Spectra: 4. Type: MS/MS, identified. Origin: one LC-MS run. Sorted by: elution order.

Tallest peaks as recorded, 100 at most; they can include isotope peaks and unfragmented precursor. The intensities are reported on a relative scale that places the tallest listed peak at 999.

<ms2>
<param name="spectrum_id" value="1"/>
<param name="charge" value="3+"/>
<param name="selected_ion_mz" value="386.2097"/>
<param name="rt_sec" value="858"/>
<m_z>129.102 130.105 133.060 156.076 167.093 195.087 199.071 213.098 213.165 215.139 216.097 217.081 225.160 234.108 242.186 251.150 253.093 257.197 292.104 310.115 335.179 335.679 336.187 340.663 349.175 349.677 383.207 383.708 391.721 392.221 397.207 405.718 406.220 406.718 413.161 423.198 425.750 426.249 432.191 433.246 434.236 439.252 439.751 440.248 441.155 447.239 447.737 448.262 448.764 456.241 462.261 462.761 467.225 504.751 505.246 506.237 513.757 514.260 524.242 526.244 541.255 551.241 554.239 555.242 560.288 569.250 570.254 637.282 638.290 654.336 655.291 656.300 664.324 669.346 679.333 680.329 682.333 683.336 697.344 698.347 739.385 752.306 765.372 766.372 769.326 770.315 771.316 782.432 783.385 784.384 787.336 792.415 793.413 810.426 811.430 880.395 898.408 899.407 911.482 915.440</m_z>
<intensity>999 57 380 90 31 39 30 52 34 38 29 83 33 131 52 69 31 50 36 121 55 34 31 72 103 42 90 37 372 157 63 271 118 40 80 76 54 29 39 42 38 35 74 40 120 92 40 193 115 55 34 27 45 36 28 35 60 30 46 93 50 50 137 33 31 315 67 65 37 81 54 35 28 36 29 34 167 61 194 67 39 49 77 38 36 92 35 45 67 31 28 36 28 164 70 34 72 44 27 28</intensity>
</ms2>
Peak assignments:
b2: 257.197
b2++: 129.102
b5: 560.288
b6: 697.344
b6++: 349.175
b7: 810.426
b7++: 405.718
b8: 911.482
b8++: 456.241
b6-H2O: 679.333
b6-NH3++: 340.663
b7-H2O: 792.415
b7-NH3++: 397.207
b8-H2O++: 447.239
b9-NH3++: 504.751
a6: 669.346
a7: 782.432
internal-GDH: 310.115
internal-GDHL: 423.198
internal-KMGD: 432.191
internal-MGDH: 441.155
internal-DHLT: 467.225
b6++ isotope: 349.677
b7++ isotope: 406.220
b7++ 2nd isotope: 406.718
b8-H2O++ isotope: 447.737
b6 isotope: 698.347
b7-H2O isotope: 793.413
b7 isotope: 811.430
Best match: KKMGDHLTNL (0.99)
Formula: C49H85N15O15S
Intensity explained: 39%
Cleavage: one end was not made by the enzyme
Residues whose order the peaks leave open: M3-D5, N9-L10

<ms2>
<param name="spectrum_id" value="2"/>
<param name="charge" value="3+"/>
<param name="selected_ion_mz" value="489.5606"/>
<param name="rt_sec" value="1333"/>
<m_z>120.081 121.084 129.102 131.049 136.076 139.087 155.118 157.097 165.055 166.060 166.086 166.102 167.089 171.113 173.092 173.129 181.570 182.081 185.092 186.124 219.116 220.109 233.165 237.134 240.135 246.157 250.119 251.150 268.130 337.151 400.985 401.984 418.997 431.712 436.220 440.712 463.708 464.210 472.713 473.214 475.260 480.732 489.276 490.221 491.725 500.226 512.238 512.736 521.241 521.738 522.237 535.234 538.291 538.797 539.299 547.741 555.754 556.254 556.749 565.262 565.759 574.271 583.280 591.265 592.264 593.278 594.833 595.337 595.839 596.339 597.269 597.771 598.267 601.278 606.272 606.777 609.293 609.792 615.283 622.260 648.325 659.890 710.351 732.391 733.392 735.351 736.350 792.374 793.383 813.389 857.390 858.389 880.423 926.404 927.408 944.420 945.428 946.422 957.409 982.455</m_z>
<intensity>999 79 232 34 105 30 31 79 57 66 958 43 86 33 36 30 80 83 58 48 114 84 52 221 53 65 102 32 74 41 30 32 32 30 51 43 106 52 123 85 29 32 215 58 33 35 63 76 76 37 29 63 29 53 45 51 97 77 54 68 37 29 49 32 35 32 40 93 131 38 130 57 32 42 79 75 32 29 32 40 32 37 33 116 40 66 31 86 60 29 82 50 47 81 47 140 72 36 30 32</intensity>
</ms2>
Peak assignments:
y1: 166.086
b2: 237.134
b5: 609.293
b6: 710.351
b7: 857.390
b8: 944.420
b8++: 472.713
b9++: 521.241
b11++: 615.283
y2-H2O: 219.116
b5-NH3: 592.264
b7-CH4SO: 793.383
b8-CH4SO: 880.423
b8-H2O: 926.404
b8-H2O++: 463.708
b9-H2O++: 512.238
b9-NH3++: 512.736
b10-H2O++: 555.754
b11-H2O++: 606.272
internal-SP-CO: 157.097
internal-TA: 173.092
internal-SP: 185.092
imm(F): 120.081
imm(F) isotope: 121.084
y1 isotope: 167.089
b8-H2O++ isotope: 464.210
b8++ isotope: 473.214
b9++ isotope: 521.738
b9++ 2nd isotope: 522.237
b10-H2O++ isotope: 556.254
b11-H2O++ isotope: 606.777
b7 isotope: 858.389
b8-H2O isotope: 927.408
b8 isotope: 945.428
Best match: VHKDETM(ox)SPSTAF isolated at M+1 (0.99)
Formula: C62H96N16O23S
Intensity explained: 54%
Residues whose order the peaks leave open: V1-H2, K3-E5, S10-T11

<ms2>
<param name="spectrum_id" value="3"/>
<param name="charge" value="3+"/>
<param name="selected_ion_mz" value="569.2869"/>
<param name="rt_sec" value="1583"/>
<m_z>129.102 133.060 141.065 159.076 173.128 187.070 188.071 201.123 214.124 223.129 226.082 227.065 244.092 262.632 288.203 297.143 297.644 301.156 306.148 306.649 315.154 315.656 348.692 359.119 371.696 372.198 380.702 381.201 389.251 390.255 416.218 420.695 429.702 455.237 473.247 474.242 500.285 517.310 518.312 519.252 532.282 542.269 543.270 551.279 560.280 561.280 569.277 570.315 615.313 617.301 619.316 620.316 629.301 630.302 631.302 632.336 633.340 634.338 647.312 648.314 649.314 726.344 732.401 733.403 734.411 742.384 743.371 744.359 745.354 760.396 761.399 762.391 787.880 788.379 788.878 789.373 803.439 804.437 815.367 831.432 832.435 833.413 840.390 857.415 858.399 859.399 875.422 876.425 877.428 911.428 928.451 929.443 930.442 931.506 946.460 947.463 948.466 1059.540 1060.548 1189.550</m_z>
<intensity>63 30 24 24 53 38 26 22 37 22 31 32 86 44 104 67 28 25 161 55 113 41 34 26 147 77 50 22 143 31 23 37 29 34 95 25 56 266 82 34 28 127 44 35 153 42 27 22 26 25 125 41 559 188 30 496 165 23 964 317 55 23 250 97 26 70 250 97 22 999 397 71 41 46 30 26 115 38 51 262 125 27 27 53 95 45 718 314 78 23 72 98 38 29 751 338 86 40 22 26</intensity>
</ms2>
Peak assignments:
y2: 288.203
y7: 788.379
y8: 875.422
y9: 946.460
y10: 1059.540
b6: 647.312
b7: 760.396
b7++: 380.702
b8: 831.432
b8++: 416.218
b15++: 787.880
y8-H2O: 857.415
y8-NH3: 858.399
y8-NH3++: 429.702
y9-H2O: 928.451
y9-NH3: 929.443
b6-H2O: 629.301
b6-H2O++: 315.154
b7-H2O: 742.384
b7-NH3: 743.371
b7-H2O++: 371.696
a6: 619.316
a7: 732.401
a8: 803.439
internal-AS-H2O: 141.065
internal-AS: 159.076
internal-GE: 187.070
internal-DQ: 244.092
internal-PNGKY: 560.280
b6-H2O++ isotope: 315.656
b7-H2O++ isotope: 372.198
b7++ isotope: 381.201
internal-PNGKY isotope: 561.280
a6 isotope: 620.316
b6-H2O isotope: 630.302
b6-H2O 2nd isotope: 631.302
b6 isotope: 648.314
b6 2nd isotope: 649.314
a7 isotope: 733.403
a7 2nd isotope: 734.411
b7 isotope: 761.399
a8 isotope: 804.437
b8 isotope: 832.435
y8-NH3 isotope: 859.399
y8 isotope: 876.425
y8 2nd isotope: 877.428
y9-NH3 isotope: 930.442
y9 isotope: 947.463
y9 2nd isotope: 948.466
y10 isotope: 1060.548
Best match: SPNGKYLASAGEDQRL (0.90)
Formula: C72H116N22O26
Intensity explained: 74%
Residues whose order the peaks leave open: S1-Y6, A10-Q14

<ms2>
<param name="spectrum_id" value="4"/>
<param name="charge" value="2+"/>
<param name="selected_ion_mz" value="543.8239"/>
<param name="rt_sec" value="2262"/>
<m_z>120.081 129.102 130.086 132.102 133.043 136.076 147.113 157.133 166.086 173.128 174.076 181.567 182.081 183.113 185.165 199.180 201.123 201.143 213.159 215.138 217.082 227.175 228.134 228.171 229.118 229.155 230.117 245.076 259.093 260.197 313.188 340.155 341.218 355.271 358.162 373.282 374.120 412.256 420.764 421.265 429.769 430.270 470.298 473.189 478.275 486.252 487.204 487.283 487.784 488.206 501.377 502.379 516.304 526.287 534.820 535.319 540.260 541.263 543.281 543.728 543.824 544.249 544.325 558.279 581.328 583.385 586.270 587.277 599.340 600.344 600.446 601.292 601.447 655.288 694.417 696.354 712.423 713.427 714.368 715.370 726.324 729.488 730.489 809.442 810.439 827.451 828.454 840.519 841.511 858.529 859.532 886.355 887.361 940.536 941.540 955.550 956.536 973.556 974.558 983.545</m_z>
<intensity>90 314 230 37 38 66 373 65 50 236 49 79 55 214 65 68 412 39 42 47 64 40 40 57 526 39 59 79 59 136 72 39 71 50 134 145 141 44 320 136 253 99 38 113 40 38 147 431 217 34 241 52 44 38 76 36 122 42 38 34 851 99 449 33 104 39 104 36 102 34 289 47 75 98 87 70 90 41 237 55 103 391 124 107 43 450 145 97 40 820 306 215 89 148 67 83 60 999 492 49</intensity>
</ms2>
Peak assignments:
y1: 147.113
y2: 260.197
y3: 373.282
y4: 501.377
y5: 600.446
y6: 729.488
y7: 858.529
y7++: 429.769
y8: 973.556
y8++: 487.283
b2: 229.118
b3: 358.162
b4: 487.204
b5: 586.270
b6: 714.368
b7: 827.451
b8: 940.536
y1-H2O: 129.102
y1-NH3: 130.086
y3-H2O: 355.271
y7-H2O: 840.519
y7-NH3: 841.511
y7-H2O++: 420.764
y8-H2O: 955.550
y8-NH3: 956.536
y8-H2O++: 478.275
b6-H2O: 696.354
b7-H2O: 809.442
a2: 201.123
a5: 558.279
p-H2O++: 534.820
p++: 543.824
internal-LI-CO: 199.180
internal-DE-CO: 217.082
internal-LI: 227.175
internal-VK: 228.171
internal-DE: 245.076
internal-EE: 259.093
internal-DEE: 374.120
internal-EVKL: 470.298
internal-DEEV: 473.189
y7-H2O++ isotope: 421.265
y7++ isotope: 430.270
y8++ isotope: 487.784
b4 isotope: 488.206
y4 isotope: 502.379
p-H2O++ isotope: 535.319
p++ isotope: 544.325
b5 isotope: 587.277
y5 isotope: 601.447
b6 isotope: 715.370
y6 isotope: 730.489
b7-H2O isotope: 810.439
b7 isotope: 828.454
y7 isotope: 859.532
b8 isotope: 941.540
y8 isotope: 974.558
Best match: LDEEVKLIK (0.99)
Formula: C49H87N11O16
Intensity explained: 79%
Cleavage: one end was not made by the enzyme
Residues whose order the peaks leave open: none

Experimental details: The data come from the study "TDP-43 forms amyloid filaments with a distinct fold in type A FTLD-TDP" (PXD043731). Sample from Homo sapiens. Cleavage enzyme: chymotrypsin. For these measurements the instrument was Orbitrap Eclipse and fragmentation was done by HCD.